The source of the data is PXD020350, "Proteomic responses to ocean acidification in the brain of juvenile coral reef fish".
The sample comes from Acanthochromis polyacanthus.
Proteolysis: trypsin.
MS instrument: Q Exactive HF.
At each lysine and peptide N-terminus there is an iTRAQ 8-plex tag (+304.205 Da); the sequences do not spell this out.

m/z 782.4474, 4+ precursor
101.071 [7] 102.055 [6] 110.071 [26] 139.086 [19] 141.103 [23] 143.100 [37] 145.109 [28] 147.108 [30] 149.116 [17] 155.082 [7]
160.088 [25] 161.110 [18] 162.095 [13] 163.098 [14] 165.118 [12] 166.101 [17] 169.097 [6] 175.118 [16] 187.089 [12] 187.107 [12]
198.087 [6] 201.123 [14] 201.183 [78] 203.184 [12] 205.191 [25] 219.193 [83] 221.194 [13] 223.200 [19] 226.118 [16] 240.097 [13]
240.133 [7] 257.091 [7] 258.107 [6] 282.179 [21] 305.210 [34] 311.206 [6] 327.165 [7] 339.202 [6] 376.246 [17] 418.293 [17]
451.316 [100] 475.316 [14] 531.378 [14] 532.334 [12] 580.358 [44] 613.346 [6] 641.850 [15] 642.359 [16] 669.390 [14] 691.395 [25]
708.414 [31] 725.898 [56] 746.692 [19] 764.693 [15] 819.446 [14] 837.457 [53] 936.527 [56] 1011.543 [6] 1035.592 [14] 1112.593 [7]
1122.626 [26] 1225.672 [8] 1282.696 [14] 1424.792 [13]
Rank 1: AVGHINDTLGPALIASGISVVEQEK
Match probability: 0.98
Modifications: only the fixed ones | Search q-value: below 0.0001 | Protein match: phosphopyruvate hydratase (A0A3Q1FKE7) | Location: 65-89 | Species: Acanthochromis polyacanthus | Order not shown by the fragments: I5-D7, P11-A12, L13-I18
Assignments: 451.316 is y1+ +K, 580.358 is y2+ +E, 708.414 is y3+ +Q, 837.457 is y4+ +E, 936.527 is y5+ +V, 1035.592 is y6+ +V, 1122.626 is y7+ +S, 376.246 is b1+ +A, 475.316 is b2+ +V, 532.334 is b3+ +G, 669.390 is b4+ +H, 1011.543 is b7+ +IND, 1112.593 is b8+ +T, 1225.672 is b9+ +L, 613.346 is b9++, 1282.696 is b10+ +G, 641.850 is b10++, 725.898 is b12++ +PA, 691.395 is y3-NH3+, 819.446 is y4-H2O+, 141.103 is int. PA-CO, 155.082 is int. GP, 169.097 is int. PA, 187.107 is int. SV, 201.123 is int. IS, 226.118 is int. GPA, 240.097 is int. EQ-H2O, 258.107 is int. EQ, 282.179 is int. PAL, 339.202 is int. LGPA, 101.071 is Q immonium, 102.055 is E immonium, 110.071 is H immonium, 305.210 is cleaved tag